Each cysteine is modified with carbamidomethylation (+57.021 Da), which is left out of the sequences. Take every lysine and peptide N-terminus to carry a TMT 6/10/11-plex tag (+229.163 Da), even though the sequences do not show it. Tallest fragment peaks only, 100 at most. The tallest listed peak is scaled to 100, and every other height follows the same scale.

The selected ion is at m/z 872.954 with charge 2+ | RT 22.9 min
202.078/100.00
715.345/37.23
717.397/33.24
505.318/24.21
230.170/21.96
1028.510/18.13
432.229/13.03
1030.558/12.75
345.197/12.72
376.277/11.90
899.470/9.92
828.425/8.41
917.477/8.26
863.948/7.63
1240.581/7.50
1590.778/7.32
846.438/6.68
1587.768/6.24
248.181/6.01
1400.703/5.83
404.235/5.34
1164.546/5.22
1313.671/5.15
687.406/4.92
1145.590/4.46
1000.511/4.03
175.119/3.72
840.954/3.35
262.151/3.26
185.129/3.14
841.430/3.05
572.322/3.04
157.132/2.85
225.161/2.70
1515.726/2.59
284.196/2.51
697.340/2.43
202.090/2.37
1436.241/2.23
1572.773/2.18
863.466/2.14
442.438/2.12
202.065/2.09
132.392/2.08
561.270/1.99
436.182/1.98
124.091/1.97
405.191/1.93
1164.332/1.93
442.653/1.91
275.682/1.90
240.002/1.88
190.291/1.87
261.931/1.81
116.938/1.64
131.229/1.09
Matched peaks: 376.277 [y1]; 505.318 [y2]; 717.397 [y4]; 846.438 [y5]; 917.477 [y6]; 1030.558 [y7]; 1145.590 [y8]; 1313.671 [y10]; 1400.703 [y11]; 345.197 [b1]; 432.229 [b2]; 715.345 [b5]; 828.425 [b6]; 899.470 [b7]; 1028.510 [b8]; 1240.581 [b10]; 697.340 [b5-18]; 404.235 [a2]; 1000.511 [a8]; 863.948 [prec-18(2+)]; 157.132 [IA-28 internal]; 185.129 [IA internal]; 230.170 [whole tag]
Putative IDs:
1) DSPADIAEPDEK (prob. 99%)
Modifications: only the fixed ones
Calculated mass: 1743.8933 Da
Backbone bonds with an ion: 9 of 11
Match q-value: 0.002
Order not fixed by the main ion series: P3-A4, P9-D10

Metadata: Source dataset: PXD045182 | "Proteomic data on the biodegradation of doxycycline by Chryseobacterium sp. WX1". Sample species: Chryseobacterium sp. P567. Recorded for this sample: strain: WX1; material: cells; time: 24 h; medium: doxycycline degradation medium. The proteins underwent trypsin digestion. The mass spectrometer used was Orbitrap Exploris 480, with HCD as the fragmentation method.